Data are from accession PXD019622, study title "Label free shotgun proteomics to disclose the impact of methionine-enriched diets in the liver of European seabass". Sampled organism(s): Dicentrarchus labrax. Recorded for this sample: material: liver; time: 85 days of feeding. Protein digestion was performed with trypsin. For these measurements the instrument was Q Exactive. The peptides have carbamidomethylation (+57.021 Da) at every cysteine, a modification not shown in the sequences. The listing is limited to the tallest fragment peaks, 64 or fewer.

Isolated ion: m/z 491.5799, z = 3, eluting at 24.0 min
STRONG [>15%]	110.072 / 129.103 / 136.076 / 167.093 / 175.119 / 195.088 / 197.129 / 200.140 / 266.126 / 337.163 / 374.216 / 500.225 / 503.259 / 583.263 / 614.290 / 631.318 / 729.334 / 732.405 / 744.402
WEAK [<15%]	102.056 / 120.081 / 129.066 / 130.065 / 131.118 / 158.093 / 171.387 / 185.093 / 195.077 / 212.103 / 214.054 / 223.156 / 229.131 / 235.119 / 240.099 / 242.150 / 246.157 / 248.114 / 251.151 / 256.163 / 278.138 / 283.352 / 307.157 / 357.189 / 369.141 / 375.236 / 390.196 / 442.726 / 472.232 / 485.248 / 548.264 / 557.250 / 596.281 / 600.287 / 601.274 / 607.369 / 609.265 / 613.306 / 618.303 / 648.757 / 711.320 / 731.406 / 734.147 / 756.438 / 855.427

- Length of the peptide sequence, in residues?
  Its length is 13 residues.

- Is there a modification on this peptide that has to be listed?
  None to report.

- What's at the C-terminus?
  It is arginine (R).

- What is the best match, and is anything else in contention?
  GHAAYTQLQEQAR
P(correct): 99%

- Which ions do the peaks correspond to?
  631.318 y5, 503.259 y4, 744.402 y6, 195.088 b2, 175.119 y1, 614.290 b11^2+, 374.216 y3, 136.076 immonium Y, 110.072 immonium H, 583.263 b6-H2O, 337.163 b4, 500.225 b5, 266.126 b3, 729.334 b7, 167.093 a2, 601.274 b6, 711.320 b7-H2O, 613.306 y5-H2O, 102.056 immonium E, 485.248 y4-H2O, 246.157 y2, 472.232 a5, 357.189 y3-NH3, 855.427 y7-NH3, 229.131 y2-NH3, 158.093 y1-NH3, 242.150 QL internal, 307.157 y5-H2O^2+, 248.114 b3-H2O

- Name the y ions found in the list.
  y1, y2, y3, y4, y5 and y6.

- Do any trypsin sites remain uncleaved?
  No, none.